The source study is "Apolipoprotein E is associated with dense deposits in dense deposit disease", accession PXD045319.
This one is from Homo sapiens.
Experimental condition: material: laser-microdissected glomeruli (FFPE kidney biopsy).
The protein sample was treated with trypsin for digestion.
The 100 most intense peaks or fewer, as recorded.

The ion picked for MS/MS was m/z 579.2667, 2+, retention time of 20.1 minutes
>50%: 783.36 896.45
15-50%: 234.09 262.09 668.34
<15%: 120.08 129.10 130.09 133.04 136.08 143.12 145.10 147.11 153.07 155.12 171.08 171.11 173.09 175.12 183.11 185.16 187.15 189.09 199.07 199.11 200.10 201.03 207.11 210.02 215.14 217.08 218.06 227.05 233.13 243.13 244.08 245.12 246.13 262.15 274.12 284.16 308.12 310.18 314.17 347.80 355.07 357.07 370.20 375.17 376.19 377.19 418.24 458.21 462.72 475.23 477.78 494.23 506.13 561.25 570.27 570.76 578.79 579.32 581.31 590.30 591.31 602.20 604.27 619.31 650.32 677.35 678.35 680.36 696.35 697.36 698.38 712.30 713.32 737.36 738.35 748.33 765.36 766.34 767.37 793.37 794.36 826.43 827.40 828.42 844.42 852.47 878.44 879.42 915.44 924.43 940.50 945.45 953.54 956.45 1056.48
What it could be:
* TC[Carbamidomethyl]LDSYGVSR - secure
Mods: carbamidomethylation on C2 | Elemental formula: C47H76N14O18S | Precursor error: +0.5 ppm | Explained intensity: 72% | Bonds covered: 8 of 9 | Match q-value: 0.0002 | Source protein: Protein kinase C-binding protein NELL1 (NELL1, Q92832) | Observed mass: 1156.519 Da | Residues the ladder does not order: G7-V8
Peak labels: imm C(cam) 133.04, imm Y 136.08, y1 175.12, a2 234.09, b2-H2O 244.08, y2-NH3 245.12, internal-C[Carbamidomethyl]L-CO 246.13, b2 262.09, y2 262.15, internal-C[Carbamidomethyl]L 274.12, internal-SYG 308.12, b3 375.17, y4 418.24, precursor-NH3²⁺ 570.76, y5 581.31, y6-H2O 650.32, y6 668.34, y7-H2O 765.36, y7-NH3 766.34, y7 783.36, y8-H2O 878.44, y8-NH3 879.42, y8 896.45, y9 1056.48